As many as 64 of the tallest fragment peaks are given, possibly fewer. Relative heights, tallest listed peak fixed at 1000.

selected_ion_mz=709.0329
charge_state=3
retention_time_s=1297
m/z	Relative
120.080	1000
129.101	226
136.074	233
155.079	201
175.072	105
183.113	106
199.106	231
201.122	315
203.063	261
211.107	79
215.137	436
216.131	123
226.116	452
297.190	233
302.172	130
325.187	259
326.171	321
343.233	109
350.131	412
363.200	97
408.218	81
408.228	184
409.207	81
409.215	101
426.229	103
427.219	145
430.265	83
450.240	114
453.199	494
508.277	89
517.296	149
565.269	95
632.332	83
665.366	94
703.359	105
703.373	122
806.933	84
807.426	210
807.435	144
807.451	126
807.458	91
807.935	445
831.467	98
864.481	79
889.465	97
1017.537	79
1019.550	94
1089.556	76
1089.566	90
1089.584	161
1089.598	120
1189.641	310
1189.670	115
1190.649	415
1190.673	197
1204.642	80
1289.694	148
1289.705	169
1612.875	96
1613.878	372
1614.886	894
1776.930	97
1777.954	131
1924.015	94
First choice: SDFYPGAVTVAWKADSSPVK
Probability correct: 99%
Other contenders: none close
PTMs: none | Calculated monoisotopic mass: 2124.0528 Da | Mass error: +11.3 ppm | Intensity explained: 32% | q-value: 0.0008 | Measured neutral mass: 2124.077 Da
Fragment annotation: imm F (120.080), y1-H2O (129.101), imm Y (136.074), a2 (175.072), b2 (203.063), int PGA (226.116), int PGAV (325.187), y3 (343.233), b3 (350.131), int PGAVT (426.229), y4 (430.265), y5 (517.296), y6 (632.332), y7 (703.359), y16^2 (806.933), y16^2 13C (807.435), y8 (831.467), y9 (1017.537), y16 (1612.875)
Probably co-isolated: EVPEVTVFSKSPV, 2+, precursor 709.39. Ions: y2 (215.137), y3 (302.172), b3 (326.171), y8 (864.481), y11 (1189.641)

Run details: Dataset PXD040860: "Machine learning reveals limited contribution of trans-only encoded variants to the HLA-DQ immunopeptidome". Sample organism: Homo sapiens. Conditions of this sample: run type: fraction series; strain: IHW09061; material: HLA-homozygous B lymphoblastoid cells; medium: RPMI with 15% fetal bovine serum and sodium pyruvate; extract: HLA-DQ-bound peptides (SPVL3 antibody affinity eluate); fraction: RP-HPLC fraction 22. These are peptides measured without any protease digest. Spectra were acquired on TripleTOF 5600.